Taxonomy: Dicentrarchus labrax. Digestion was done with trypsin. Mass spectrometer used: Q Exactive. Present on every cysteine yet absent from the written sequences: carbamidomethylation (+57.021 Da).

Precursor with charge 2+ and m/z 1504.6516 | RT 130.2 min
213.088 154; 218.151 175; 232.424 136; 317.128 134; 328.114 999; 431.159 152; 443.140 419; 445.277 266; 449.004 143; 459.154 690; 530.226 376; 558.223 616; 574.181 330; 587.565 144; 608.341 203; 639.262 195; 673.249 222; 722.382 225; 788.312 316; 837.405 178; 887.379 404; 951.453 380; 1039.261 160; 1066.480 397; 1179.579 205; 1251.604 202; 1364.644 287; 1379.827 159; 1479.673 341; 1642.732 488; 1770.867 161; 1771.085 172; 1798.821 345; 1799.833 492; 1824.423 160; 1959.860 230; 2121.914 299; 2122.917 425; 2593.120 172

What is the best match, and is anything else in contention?
TLDPDDMVYCGVYDNALDNDNYNLAK
How sure: very high, 99%

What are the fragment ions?
213.088 -> internal DP | 218.151 -> y2 | 317.128 -> internal CGV | 328.114 -> internal DPD | 443.140 -> internal DPDD | 445.277 -> y4 | 459.154 -> internal PDDM | 558.223 -> internal PDDMV | 608.341 -> y5 | 639.262 -> b6-H2O | 722.382 -> y6 | 788.312 -> b7 | 837.405 -> y7 | 887.379 -> b8 | 951.453 -> y8 | 1066.480 -> y9 | 1364.644 -> y12 | 1479.673 -> y13 | 1642.732 -> y14 | 1798.821 -> y16 | 1799.833 -> y16 isotope | 2121.914 -> y18 | 2122.917 -> y18 isotope